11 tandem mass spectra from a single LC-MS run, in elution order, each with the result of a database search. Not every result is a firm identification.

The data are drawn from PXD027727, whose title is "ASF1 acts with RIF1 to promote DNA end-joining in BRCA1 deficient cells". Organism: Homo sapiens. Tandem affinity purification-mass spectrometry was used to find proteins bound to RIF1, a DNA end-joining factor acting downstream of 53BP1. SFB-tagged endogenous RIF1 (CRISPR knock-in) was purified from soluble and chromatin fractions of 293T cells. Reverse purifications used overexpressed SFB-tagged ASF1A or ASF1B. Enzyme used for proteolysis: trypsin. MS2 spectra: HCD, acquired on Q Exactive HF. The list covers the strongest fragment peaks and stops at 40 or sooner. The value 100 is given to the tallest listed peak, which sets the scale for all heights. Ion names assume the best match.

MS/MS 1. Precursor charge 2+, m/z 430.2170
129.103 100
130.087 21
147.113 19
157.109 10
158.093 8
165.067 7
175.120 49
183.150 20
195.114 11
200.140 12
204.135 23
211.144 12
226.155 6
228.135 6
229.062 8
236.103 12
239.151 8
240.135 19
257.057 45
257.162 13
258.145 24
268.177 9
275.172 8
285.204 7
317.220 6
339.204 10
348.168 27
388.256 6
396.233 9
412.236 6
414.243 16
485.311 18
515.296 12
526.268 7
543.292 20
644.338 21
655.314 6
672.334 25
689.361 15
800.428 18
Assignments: no ion series assigned
Best hit: no peptide assigned
Neutral mass: 858.419 Da
Part of the spectrum fits: RKEEEKPLQK, 3+, precursor 428.91. Ions: y1 = 147.113; y2 = 275.172; b2 = 285.204; y3 = 388.256; b3 = 414.243; y4 = 485.311; b4 = 543.292; b5 = 672.334; b6 = 800.428

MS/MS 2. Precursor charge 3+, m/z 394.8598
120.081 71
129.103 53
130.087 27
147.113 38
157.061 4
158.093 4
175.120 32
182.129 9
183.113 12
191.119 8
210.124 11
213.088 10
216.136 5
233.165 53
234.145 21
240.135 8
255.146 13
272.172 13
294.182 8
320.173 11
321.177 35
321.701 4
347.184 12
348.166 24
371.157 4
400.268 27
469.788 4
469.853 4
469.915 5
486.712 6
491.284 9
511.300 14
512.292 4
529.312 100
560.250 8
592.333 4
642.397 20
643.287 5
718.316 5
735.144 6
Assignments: no ion series assigned
Best hit: unknown
Neutral mass: 1181.558 Da

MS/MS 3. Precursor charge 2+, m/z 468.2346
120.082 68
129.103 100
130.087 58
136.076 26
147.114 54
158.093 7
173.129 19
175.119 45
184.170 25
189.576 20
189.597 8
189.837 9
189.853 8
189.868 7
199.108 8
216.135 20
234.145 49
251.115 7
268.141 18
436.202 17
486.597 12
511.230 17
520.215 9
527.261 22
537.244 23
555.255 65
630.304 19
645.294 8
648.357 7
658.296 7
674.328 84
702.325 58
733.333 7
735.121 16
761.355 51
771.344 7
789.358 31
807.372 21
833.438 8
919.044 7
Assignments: imm. F = 120.082; y1-H2O = 129.103; y1-NH3 = 130.087; y1 = 147.114; y2-H2O = 216.135; y2 = 234.145; b2-NH3 = 251.115; b2 = 268.141; a5 = 527.261; b5-H2O = 537.244; b5 = 555.255; a6 = 674.328; b6 = 702.325; b7-H2O = 771.344; b7 = 789.358
Best hit: [-17.0265]-QREGTFSK 99%
Modifications: cyclisation to pyroglutamate on the N-terminus
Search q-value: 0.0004
Protein match: Telomere-associated protein RIF1 (RIF1, Q5UIP0)
Location: 1267-1274
Neutral mass: 934.455 Da

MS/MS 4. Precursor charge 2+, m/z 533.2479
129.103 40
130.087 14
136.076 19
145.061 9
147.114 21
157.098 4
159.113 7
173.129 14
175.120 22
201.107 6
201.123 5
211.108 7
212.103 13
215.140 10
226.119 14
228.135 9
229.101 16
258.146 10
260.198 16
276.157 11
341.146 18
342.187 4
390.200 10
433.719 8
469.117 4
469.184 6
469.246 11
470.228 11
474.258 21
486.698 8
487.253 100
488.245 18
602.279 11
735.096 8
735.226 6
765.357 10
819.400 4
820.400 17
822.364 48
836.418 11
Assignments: no ion series assigned
Best hit: not identified
Neutral mass: 1064.481 Da

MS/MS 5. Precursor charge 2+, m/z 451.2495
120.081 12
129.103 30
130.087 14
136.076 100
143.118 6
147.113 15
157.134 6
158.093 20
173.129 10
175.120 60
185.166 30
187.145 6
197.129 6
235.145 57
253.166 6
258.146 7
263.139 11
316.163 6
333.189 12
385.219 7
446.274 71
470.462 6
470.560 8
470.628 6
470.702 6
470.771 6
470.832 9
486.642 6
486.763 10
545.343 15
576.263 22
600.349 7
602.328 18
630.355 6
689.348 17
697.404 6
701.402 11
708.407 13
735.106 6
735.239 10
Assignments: no ion series assigned
Best hit: unidentified
Neutral mass: 900.484 Da

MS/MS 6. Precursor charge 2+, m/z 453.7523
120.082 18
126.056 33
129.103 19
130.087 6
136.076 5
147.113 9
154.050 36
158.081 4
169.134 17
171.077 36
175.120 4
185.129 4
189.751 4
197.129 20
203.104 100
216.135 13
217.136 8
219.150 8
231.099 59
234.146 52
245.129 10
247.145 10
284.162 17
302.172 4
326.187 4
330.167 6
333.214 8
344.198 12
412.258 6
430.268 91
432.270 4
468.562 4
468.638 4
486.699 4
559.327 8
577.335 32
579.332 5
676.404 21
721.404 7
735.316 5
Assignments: no ion series assigned
Best hit: none found
Neutral mass: 905.490 Da

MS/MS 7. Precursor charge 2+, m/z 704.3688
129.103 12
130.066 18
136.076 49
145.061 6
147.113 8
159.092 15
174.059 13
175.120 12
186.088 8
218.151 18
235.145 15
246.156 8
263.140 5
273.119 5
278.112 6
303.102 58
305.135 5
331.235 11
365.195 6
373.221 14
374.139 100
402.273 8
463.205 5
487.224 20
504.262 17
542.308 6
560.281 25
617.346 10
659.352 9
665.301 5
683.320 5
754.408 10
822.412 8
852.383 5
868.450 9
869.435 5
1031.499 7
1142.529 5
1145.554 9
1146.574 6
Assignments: no ion series assigned
Best hit: unidentified
Neutral mass: 1406.723 Da

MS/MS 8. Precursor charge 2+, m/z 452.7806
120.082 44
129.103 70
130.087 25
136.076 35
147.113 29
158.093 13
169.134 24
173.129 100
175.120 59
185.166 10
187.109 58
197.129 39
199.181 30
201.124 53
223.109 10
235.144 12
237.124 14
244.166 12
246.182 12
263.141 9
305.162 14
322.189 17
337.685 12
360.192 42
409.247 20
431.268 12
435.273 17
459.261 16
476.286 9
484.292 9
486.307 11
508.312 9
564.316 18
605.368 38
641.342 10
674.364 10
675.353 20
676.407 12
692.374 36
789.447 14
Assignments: y1-H2O = 129.103; y1-NH3 = 130.087; imm. Y = 136.076; y1 = 147.113; a2 = 173.129; b2 = 201.124; y2 = 246.182; int PVY = 360.192; y3 = 409.247; int VPVY = 459.261; y4 = 508.312; y5 = 605.368
Best hit: SLVPVYVK 99%
Modifications: none
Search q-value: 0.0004
Protein match: Activity-dependent neuroprotector homeobox protein 2 (ADNP2, Q6IQ32)
Location: 851-858
Neutral mass: 903.547 Da

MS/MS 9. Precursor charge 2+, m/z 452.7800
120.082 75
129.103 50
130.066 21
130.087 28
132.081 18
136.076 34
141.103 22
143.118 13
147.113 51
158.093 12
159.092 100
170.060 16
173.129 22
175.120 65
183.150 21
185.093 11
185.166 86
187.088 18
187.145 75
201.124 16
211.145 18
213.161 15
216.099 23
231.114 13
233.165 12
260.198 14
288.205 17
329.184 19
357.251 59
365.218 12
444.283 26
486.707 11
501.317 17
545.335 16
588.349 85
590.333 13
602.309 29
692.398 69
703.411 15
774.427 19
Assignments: imm. F = 120.082; y1-H2O = 129.103; y1-NH3 = 130.087; y1 = 147.113; a2 = 185.166; b2 = 213.161; y2 = 260.198; y3 = 357.251; y4 = 444.283; y5 = 545.335; y6 = 692.398
Best hit: VIFTSPIK 98%
Modifications: none
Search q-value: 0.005
Protein match: Exosome RNA helicase MTR4 (MTREX, P42285)
Location: 185-192
Neutral mass: 903.545 Da

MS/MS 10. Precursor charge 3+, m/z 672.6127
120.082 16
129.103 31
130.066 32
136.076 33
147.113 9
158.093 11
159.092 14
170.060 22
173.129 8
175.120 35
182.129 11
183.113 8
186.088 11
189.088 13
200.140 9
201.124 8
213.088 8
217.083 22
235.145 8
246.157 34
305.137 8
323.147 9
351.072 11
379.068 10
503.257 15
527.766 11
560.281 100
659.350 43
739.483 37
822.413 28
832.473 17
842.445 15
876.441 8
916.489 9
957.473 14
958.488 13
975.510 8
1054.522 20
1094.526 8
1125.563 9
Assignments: no ion series assigned
Best hit: not identified
Neutral mass: 2014.816 Da

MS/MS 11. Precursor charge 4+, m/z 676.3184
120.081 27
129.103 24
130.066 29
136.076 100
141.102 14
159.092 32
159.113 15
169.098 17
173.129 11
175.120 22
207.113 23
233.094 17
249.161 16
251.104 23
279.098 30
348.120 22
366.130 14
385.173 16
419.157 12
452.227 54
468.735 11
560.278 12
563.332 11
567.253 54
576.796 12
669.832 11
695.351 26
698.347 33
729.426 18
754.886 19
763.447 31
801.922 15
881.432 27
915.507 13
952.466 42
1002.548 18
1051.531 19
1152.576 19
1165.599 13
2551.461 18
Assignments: no ion series assigned
Best hit: no reliable match
Neutral mass: 2701.244 Da